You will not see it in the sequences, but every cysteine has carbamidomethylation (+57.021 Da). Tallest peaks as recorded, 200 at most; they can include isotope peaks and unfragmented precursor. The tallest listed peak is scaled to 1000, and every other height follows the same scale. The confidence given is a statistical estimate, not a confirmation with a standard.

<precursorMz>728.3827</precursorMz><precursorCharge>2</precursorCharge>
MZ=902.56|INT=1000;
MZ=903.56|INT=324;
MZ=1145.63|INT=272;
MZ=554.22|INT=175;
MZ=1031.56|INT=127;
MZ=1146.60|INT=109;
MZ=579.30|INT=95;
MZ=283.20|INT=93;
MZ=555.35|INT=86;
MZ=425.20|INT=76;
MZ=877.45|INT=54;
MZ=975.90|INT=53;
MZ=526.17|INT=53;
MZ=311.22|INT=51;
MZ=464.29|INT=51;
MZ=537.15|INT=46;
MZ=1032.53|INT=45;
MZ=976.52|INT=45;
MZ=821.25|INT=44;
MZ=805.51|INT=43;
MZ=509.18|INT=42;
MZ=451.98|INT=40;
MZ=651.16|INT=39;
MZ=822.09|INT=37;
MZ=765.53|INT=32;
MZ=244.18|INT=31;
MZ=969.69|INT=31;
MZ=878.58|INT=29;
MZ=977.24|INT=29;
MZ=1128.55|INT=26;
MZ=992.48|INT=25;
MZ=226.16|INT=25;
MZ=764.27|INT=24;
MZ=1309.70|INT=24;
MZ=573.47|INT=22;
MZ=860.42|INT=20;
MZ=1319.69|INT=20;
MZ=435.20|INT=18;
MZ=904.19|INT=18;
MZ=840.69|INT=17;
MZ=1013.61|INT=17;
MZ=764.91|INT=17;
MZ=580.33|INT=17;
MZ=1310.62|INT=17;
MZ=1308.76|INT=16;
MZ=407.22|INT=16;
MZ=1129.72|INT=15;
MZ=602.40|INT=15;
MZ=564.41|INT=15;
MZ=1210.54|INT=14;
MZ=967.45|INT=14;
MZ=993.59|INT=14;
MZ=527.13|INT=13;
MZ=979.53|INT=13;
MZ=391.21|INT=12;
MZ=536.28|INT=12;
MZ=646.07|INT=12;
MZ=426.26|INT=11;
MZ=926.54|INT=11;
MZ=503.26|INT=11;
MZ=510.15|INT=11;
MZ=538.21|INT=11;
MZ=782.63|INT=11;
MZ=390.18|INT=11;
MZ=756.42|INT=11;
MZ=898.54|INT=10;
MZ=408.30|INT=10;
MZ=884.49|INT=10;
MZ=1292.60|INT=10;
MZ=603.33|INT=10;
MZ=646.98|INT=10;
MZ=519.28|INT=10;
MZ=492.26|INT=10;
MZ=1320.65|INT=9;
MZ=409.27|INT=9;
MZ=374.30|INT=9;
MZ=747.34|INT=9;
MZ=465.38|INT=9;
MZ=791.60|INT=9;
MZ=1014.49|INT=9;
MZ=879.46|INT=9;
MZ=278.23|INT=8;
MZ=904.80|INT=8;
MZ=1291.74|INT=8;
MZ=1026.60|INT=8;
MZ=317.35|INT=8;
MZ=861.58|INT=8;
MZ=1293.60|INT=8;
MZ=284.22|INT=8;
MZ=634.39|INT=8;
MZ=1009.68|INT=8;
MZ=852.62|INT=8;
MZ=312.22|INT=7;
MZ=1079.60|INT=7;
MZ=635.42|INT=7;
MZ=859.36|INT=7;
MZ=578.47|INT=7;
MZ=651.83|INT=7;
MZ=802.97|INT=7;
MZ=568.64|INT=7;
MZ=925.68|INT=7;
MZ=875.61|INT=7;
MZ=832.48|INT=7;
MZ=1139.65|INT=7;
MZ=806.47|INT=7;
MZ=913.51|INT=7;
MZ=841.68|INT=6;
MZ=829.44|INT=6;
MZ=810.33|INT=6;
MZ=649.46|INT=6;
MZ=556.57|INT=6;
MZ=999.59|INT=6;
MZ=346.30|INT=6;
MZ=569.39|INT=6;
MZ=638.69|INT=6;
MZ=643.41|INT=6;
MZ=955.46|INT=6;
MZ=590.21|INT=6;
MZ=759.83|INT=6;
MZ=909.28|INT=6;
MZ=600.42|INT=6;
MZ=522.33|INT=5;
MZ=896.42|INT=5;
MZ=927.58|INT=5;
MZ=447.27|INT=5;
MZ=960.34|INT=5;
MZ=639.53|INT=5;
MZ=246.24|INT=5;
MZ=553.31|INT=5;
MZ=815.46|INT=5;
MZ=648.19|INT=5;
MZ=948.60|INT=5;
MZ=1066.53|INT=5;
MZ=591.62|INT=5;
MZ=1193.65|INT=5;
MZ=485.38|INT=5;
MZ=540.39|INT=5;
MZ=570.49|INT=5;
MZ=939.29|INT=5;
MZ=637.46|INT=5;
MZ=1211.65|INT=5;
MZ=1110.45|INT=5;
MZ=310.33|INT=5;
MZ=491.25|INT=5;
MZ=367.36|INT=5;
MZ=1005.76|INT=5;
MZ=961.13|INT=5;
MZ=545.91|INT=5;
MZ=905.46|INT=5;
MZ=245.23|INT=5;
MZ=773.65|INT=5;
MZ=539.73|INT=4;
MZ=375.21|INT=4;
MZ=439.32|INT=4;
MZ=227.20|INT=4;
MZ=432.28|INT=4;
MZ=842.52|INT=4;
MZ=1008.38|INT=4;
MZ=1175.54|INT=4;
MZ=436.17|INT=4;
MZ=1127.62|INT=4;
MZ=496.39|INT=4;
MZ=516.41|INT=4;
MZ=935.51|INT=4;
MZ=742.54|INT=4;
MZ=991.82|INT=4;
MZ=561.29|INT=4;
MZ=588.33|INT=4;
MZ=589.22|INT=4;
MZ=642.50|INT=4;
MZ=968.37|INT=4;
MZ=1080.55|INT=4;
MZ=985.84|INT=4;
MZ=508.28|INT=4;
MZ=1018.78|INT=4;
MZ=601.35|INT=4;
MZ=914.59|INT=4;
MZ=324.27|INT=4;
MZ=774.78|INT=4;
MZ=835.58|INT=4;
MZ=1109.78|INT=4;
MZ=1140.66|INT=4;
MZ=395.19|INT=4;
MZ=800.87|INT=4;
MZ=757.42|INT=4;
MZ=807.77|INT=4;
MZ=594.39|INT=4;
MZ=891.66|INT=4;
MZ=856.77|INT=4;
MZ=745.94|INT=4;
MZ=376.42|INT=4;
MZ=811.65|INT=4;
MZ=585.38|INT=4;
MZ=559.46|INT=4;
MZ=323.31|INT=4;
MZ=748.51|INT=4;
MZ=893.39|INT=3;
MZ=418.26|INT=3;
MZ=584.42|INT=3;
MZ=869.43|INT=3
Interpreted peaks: 464.29 [y4], 579.30 [y5 +D], 805.51 [y7 +LL], 902.56 [y8 +P], 451.98 [y8^2+], 1031.56 [y9 +E], 1145.63 [y10 +N], 573.47 [y10^2+], 311.22 [b2 +FY], 425.20 [b3 +N], 554.22 [b4 +E], 651.16 [b5 +P], 764.27 [b6 +L], 877.45 [b7 +L], 992.48 [b8 +D], 1309.70 [b11 +FAV], 1128.55 [y10-17], 537.15 [b4-17], 860.42 [b7-17], 283.20 [a2], 526.17 [a4], 426.26 [b3 isotope], 465.38 [y4 isotope], 538.21 [b4-17 isotope], 555.35 [b4 isotope], 580.33 [y5 isotope], 806.47 [y7 isotope], 861.58 [b7-17 isotope], 878.58 [b7 isotope], 903.56 [y8 isotope], 993.59 [b8 isotope], 1032.53 [y9 isotope], 1129.72 [y10-17 isotope], 1146.60 [y10 isotope], 1310.62 [b11 isotope]
Sequence: FYNEPLLDFAVK
Reliability: near certain
Molecular formula: C71H102N14O19; Monoisotopic mass: 1454.7446 Da; Error: +4.3 ppm; Backbone bonds with an ion: 8 of 11; Neutral mass: 1454.751 Da

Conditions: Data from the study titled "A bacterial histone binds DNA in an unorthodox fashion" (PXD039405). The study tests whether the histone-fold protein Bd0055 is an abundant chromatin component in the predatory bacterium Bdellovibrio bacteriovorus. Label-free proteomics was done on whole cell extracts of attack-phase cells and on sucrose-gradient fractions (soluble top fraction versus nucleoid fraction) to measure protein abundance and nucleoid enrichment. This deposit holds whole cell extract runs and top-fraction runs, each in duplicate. Conditions of this sample: organism: Bdellovibrio bacteriovorus; material: cells; extract: sucrose gradient top fraction (soluble cytosolic proteins); method: LTQ Orbitrap Velos, CID, 120 min stepped gradient. Protease: trypsin. Dissociation method: CID. Fragments were measured at unit resolution, so match them within 0.5 m/z.